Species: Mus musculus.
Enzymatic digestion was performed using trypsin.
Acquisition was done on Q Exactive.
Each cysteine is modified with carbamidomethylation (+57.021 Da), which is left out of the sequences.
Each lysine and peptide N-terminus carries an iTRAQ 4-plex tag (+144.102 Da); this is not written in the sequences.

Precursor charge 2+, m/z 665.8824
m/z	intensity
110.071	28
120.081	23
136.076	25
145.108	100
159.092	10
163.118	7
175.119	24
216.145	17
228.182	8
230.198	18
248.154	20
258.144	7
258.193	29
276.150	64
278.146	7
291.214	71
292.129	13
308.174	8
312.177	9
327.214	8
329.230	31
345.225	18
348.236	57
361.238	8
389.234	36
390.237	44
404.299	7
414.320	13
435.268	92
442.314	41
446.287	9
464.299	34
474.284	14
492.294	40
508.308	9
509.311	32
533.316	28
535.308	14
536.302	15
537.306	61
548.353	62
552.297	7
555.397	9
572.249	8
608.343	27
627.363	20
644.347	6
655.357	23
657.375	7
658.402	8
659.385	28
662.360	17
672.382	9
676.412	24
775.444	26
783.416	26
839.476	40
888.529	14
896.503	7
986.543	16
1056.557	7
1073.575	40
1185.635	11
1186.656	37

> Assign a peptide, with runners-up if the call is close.
LSFYQLSGK
Certainty: 99%
Competing matches: n/a

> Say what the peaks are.
- 120.081: F immonium
- 136.076: Y immonium
- 145.108: intact tag
- 230.198: a(1)+
- 258.144: internal LSG
- 258.193: b(1)+
- 291.214: y(1)+
- 292.129: internal YQ
- 327.214: b(2)-H2O+
- 345.225: b(2)+
- 348.236: y(2)+
- 435.268: y(3)+
- 464.299: a(3)+
- 474.284: b(3)-H2O+
- 492.294: b(3)+
- 548.353: y(4)+
- 627.363: a(4)+
- 655.357: b(4)+
- 657.375: precursor-NH3++
- 658.402: y(5)-H2O+
- 659.385: y(5)-NH3+
- 676.412: y(5)+
- 783.416: b(5)+
- 839.476: y(6)+
- 896.503: b(6)+
- 986.543: y(7)+
- 1056.557: y(8)-NH3+
- 1073.575: y(8)+

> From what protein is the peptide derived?
Intraflagellar transport protein 122 homolog (Ift122, Q6NWV3), residues 204 to 212.